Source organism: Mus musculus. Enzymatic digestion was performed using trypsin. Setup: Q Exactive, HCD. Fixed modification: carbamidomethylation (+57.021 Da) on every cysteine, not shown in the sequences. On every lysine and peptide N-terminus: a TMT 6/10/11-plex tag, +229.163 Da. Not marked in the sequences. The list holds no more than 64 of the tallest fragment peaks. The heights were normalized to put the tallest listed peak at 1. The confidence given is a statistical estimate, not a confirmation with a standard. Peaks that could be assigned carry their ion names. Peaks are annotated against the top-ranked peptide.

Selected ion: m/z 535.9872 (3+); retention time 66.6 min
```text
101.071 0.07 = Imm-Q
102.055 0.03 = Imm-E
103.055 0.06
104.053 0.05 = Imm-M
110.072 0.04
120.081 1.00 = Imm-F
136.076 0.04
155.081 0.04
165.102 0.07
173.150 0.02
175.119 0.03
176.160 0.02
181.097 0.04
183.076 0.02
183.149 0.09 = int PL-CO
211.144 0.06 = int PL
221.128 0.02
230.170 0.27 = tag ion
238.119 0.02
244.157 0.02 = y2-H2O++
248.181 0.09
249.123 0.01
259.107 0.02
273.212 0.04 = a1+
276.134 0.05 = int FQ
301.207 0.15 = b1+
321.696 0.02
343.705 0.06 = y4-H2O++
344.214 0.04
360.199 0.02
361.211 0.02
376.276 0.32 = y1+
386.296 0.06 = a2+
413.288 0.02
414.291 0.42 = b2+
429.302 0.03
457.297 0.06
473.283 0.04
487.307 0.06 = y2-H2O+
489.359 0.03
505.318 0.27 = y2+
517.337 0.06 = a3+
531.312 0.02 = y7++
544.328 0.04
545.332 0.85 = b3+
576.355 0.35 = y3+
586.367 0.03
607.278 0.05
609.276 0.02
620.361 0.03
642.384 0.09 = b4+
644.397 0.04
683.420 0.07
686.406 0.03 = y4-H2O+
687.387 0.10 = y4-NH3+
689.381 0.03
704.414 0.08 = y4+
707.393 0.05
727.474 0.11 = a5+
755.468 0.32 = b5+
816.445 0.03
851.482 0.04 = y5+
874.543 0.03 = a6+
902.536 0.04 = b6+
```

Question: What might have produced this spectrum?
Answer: ALMPLFQAEK
Probability: 0.99

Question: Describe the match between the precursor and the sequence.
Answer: The calculated m/z equals 535.9861; accordingly, the error equals +2.0 ppm.

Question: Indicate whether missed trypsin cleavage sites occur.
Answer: There are none.

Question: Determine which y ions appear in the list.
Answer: y1, y2, y3, y4, y5 and y7.